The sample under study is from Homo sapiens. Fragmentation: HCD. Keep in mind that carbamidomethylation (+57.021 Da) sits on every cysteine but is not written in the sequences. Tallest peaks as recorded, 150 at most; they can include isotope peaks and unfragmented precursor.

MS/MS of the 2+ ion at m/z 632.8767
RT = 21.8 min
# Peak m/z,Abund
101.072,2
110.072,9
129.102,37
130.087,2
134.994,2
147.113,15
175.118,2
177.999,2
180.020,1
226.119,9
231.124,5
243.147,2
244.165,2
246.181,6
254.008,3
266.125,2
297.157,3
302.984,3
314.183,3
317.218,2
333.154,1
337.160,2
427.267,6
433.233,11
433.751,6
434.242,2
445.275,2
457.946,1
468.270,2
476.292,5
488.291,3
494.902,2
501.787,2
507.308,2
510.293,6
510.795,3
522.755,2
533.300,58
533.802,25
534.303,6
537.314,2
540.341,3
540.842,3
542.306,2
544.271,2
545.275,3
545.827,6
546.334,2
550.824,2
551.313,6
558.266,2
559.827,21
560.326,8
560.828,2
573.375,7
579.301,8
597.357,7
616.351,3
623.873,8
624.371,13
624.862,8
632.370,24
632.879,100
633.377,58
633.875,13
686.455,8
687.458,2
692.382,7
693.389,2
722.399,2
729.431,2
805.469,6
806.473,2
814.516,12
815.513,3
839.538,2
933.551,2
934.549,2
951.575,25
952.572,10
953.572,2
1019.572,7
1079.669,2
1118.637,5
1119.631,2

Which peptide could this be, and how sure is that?
ANKHQIKQAVK (prob. 99%)

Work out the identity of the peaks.
147.113: y1 +K, 246.181: y2 +V, 317.218: y3 +A, 445.275: y4 +Q, 573.375: y5 +K, 686.455: y6 +I, 814.516: y7 +Q, 951.575: y8 +H, 476.292: y8(2+), 1079.669: y9 +K, 540.341: y9(2+), 597.357: y10(2+) +N, 314.183: b3 +ANK, 579.301: b5 +HQ, 692.382: b6 +I, 1019.572: b9 +KQA, 510.293: b9(2+), 1118.637: b10 +V, 559.827: b10(2+), 129.102: y1-H2O, 130.087: y1-NH3, 427.267: y4-H2O, 934.549: y8-NH3, 297.157: b3-NH3, 433.233: b4-H2O, 550.824: b10-H2O(2+), 551.313: b10-NH3(2+), 623.873: parent-H2O(2+), 624.371: parent-NH3(2+), 632.879: parent(2+), 243.147: int(NK), 266.125: int(HQ), 101.072: imm. Q, 110.072: imm. H, 510.795: b9(2+) isotope, 540.842: y9(2+) isotope, 560.326: b10(2+) isotope, 560.828: b10(2+) 2nd isotope, 633.377: parent(2+) isotope, 633.875: parent(2+) 2nd isotope, 687.458: y6 isotope, 693.389: b6 isotope, 815.513: y7 isotope, 952.572: y8 isotope, 953.572: y8 2nd isotope, 1119.631: b10 isotope

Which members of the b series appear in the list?
b3, b5, b6, b9 and b10.